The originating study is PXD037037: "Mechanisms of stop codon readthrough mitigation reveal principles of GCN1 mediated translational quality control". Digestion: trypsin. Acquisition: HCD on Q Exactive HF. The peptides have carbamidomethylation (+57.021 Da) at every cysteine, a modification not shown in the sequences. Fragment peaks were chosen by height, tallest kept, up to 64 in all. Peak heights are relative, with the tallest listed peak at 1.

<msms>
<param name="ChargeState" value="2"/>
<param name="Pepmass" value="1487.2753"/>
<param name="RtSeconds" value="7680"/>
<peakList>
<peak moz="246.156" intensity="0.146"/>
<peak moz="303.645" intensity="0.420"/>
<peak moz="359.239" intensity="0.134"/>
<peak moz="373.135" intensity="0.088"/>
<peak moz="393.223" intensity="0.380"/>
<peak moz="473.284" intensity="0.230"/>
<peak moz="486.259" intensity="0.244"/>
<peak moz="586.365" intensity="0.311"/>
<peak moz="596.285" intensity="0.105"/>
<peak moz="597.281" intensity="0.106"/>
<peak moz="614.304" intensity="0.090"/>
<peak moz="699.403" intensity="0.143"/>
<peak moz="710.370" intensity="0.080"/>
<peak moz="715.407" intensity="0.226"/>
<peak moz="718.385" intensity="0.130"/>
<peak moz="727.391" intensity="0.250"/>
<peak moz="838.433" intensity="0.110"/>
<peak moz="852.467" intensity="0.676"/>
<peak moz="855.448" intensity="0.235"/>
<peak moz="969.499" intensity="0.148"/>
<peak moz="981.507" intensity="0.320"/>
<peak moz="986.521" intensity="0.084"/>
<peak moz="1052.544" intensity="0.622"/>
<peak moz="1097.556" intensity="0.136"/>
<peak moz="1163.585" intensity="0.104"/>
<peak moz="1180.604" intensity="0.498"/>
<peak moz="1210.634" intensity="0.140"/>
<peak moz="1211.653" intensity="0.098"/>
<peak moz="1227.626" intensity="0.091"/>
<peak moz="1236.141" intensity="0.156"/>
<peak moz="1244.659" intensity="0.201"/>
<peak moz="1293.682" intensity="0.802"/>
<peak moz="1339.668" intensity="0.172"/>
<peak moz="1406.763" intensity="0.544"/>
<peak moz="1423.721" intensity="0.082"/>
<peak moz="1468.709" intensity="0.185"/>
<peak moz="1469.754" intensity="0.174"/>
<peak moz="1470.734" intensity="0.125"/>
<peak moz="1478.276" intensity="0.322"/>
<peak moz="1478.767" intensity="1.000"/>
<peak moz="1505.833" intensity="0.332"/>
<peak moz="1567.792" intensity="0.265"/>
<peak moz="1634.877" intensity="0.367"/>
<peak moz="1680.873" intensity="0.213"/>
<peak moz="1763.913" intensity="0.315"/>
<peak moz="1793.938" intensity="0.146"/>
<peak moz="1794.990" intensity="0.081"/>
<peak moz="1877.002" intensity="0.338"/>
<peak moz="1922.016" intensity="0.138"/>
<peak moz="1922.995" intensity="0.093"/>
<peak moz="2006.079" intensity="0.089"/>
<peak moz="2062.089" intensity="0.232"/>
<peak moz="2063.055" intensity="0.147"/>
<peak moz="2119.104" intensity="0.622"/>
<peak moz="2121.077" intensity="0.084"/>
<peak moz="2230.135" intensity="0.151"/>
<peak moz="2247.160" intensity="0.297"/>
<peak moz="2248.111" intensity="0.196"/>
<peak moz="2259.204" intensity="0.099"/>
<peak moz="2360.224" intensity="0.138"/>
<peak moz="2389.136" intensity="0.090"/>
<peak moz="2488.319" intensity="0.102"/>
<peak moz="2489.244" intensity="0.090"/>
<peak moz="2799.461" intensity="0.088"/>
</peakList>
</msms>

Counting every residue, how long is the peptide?
Length: 26 residues.

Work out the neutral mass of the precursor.
2972.536 Da, the result of (m/z minus 1.00728) times 2.

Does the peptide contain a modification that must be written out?
None to report.

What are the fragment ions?
1478.767 (precursor-17^2+) | 1293.682 (y11) | 852.467 (y7) | 2119.104 (y19) | 1052.544 (y9) | 1406.763 (y12) | 1180.604 (y10) | 1634.877 (y14) | 1877.002 (y16) | 1505.833 (y13) | 1478.276 (precursor-18^2+) | 981.507 (y8) | 1763.913 (y15) | 586.365 (y5) | 2247.160 (y20) | 1567.792 (b14) | 727.391 (b6) | 486.259 (b4) | 855.448 (b7) | 2062.089 (y18) | 473.284 (y4) | 715.407 (y6) | 1680.873 (b15) | 1244.659 (y22^2+) | 1468.709 (b13) | 1339.668 (b12) | 1236.141 (y22-17^2+) | 2230.135 (y20-17) | 969.499 (b9) | 1793.938 (b16) | 246.156 (y2) | 699.403 (a6) | 1210.634 (b11) | 1922.016 (b17) | 2360.224 (y21) | 1097.556 (b10) | 359.239 (y3) | 838.433 (b7-17) | 597.281 (b5-17) | 1163.585 (y10-17) | 2488.319 (y22) | 614.304 (b5) | 2799.461 (b25) | 373.135 (internal EDQ) | 710.370 (b6-17)

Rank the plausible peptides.
* KLEDQLQGGQLEEVILQAEHELNLAR (high)

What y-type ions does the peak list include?
y2, y3, y4, y5, y6, y7, y8, y9, y10, y11, y12, y13, y14, y15, y16, y18, y19, y20, y21 and y22.

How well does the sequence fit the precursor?
Referenced to the computed m/z of 1487.2856, the error is -6.9 ppm.

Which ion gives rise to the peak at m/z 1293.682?
The ion at m/z 1293.682 is y11, corresponding to the last 11 residues (LQAEHELNLAR), charge 1+.